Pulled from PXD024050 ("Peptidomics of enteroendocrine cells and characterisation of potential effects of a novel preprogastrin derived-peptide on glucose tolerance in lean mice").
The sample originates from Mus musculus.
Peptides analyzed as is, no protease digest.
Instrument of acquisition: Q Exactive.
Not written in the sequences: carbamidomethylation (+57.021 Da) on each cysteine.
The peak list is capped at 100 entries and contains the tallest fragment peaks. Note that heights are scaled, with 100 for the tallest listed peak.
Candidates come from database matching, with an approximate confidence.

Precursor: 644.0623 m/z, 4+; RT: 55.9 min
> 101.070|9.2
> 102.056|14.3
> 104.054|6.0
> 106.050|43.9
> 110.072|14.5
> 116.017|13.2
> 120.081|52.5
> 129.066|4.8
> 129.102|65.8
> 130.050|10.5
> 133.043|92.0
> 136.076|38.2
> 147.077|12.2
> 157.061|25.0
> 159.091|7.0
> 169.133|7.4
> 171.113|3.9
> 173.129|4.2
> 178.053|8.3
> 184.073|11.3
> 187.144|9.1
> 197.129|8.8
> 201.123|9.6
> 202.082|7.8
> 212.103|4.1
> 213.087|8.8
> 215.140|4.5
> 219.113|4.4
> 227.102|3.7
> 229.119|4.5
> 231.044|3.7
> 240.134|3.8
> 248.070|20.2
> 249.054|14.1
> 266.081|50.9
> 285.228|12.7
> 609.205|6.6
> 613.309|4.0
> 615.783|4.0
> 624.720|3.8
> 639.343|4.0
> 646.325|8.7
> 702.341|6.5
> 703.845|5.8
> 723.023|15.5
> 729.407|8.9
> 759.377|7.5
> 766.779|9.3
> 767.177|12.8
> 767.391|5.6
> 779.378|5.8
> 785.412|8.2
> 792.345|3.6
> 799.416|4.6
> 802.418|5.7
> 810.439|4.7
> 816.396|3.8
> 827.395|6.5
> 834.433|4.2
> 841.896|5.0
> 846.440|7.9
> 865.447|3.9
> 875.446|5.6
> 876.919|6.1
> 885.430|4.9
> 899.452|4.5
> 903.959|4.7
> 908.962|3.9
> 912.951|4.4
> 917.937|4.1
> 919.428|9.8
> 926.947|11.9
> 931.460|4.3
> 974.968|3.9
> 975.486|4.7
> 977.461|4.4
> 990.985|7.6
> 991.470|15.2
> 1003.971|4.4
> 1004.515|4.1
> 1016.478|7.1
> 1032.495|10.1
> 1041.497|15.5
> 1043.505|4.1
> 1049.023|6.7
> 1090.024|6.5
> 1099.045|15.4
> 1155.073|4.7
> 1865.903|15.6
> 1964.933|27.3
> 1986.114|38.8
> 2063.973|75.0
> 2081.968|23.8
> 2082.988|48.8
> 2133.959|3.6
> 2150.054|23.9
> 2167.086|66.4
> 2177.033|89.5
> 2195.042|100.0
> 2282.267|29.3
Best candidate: SNCFTIRHFENKFAVETLICS [90%]
Modified residues: only the fixed ones
Monoisotopic mass: 2572.2203 Da
Precursor mass error: -0.1 ppm
Cleavages seen: 8 of 20
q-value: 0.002
Matched peaks: {"106.050": "y1", "266.081": "y2", "779.378": "y13++", "202.082": "b2", "1016.478": "b8", "876.919": "b14++", "990.985": "b16++", "2081.968": "b17", "1041.497": "b17++", "2195.042": "b18", "248.070": "y2-H2O", "184.073": "b2-H2O", "917.937": "b15-NH3++", "2063.973": "b17-H2O", "1032.495": "b17-H2O++", "2177.033": "b18-H2O", "2167.086": "a18", "102.056": "imm. E", "110.072": "imm. H", "120.081": "imm. F", "133.043": "imm. C(cam)", "2082.988": "b17 isotope"}